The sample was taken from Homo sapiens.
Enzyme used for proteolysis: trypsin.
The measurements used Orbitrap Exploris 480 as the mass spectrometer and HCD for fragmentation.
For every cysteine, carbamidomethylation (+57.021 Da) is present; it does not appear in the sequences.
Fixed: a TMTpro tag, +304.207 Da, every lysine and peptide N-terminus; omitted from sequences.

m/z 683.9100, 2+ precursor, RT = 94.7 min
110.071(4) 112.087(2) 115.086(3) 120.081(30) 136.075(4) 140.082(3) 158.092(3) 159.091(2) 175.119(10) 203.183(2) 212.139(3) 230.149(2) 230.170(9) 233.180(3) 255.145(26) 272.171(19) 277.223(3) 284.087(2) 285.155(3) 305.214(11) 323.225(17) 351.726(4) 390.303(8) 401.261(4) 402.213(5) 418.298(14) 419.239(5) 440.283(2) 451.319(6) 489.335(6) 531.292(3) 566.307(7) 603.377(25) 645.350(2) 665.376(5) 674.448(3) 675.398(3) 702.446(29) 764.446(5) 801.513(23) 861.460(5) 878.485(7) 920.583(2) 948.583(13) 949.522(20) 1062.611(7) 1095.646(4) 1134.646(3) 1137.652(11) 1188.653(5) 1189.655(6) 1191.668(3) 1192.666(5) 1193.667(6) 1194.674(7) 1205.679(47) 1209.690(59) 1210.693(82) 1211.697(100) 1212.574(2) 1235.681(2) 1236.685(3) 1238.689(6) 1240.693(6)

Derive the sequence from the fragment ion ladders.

Precursor m/z 683.9100, charge 2+, neutral mass 1365.805 Da.

y ladder (C-terminus first), start = water + proton (19.018):
y1 175.119: +156.101 = R
y2 272.171: +97.052 = P
y3 419.239: +147.068 = F
y4 566.307: +147.068 = F
y5 665.376: +99.069 = V
y6 764.446: +99.070 = V
y7 878.485: +114.039 = N
y8 949.522: +71.037 = A
From the last y ion up to MH+: 417.29 = L/I with the terminal +304.21

Stepping through the b ions from the N-terminus, beginning from a proton (1.007):
b1 418.298: +417.291 = L/I with the terminal +304.21
b2 489.335: +71.037 = A
b3 603.377: +114.042 = N
b4 702.446: +99.069 = V
b5 801.513: +99.067 = V
b6 948.583: +147.070 = F
b7 1095.646: +147.063 = F
From the last b ion up to MH+ less water: 253.16 = possibly P + R

Matched peptide: LANVVFFPR. Calculated mass: 1365.809 Da. Caveat: nothing in these steps tells L from I.

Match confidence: very strong
Annotation:
y1 +R 175.119
y2 +P 272.171
y3 +F 419.239
y4 +F 566.307
y5 +V 665.376
y6 +V 764.446
y7 +N 878.485
y8 +A 949.522
b1 +L 418.298
b2 +A 489.335
b3 +N 603.377
b4 +V 702.446
b5 +V 801.513
b6 +F 948.583
b7 +F 1095.646
y1-17 158.092
y2-17 255.145
y3-17 402.213
y7-17 861.460
a1 390.303
a4 674.448
a6 920.583
prec-17(2+) 675.398
int(ANV) 285.155
Imm-R-17 112.087
Imm-F 120.081
tag ion 305.214